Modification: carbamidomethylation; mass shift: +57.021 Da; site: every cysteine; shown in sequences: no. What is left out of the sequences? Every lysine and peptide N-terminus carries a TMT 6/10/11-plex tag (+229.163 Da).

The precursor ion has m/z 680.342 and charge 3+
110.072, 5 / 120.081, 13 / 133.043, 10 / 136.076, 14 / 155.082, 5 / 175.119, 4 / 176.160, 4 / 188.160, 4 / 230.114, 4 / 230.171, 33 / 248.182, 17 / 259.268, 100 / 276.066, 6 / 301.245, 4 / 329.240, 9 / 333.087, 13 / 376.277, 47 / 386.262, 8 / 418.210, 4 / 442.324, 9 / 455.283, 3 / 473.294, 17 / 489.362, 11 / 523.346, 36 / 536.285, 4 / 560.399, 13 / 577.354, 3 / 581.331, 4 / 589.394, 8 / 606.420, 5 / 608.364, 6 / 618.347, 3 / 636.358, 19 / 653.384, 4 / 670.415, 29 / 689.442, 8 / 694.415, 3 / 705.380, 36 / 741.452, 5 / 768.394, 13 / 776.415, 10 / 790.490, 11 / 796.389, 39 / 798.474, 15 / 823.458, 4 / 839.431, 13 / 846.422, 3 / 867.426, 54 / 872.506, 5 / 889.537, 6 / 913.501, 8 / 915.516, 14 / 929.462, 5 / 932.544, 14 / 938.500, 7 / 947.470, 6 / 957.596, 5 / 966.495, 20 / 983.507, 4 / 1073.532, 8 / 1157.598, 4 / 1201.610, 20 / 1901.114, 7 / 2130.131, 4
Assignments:
376.277 → y1 +K
523.346 → y2 +F
670.415 → y3 +F
741.452 → y4 +A
798.474 → y5 +G
913.501 → y6 +D
1073.532 → y7 +C
386.262 → b2 +GV
473.294 → b3 +S
636.358 → b4 +Y
796.389 → b5 +C
867.426 → b6 +A
966.495 → b7 +V
653.384 → y3-NH3
455.283 → b3-H2O
618.347 → b4-H2O
608.364 → a4
768.394 → a5
839.431 → a6
938.500 → a7
276.066 → internal CD
333.087 → internal CDG
120.081 → imm(F)
133.043 → imm(C(cam))
136.076 → imm(Y)
230.171 → tag ion
Likeliest peptide: GVSYCAVCDGAFFK - 98%
Theoretical neutral mass: 2038.0058 Da
Bonds covered: 12 of 13
Protein match: Thioredoxin reductase (trxB, P80880)
Position in protein: 131-144
Observed mass: 2038.004 Da
Stretches of unproven order: G1-V2
Looks chimeric with: FGFIETPYR (2+), giving y1 175.119, y4 536.285, b3 581.331, b4 694.415, b5 823.458

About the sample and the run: Derived from Bacillus subtilis PY79. Sample conditions: strain: PY79; material: mature spores; extract: high pH reversed-phase peptide fraction; fraction: 5. For digestion, trypsin was used. Recorded on Orbitrap Fusion.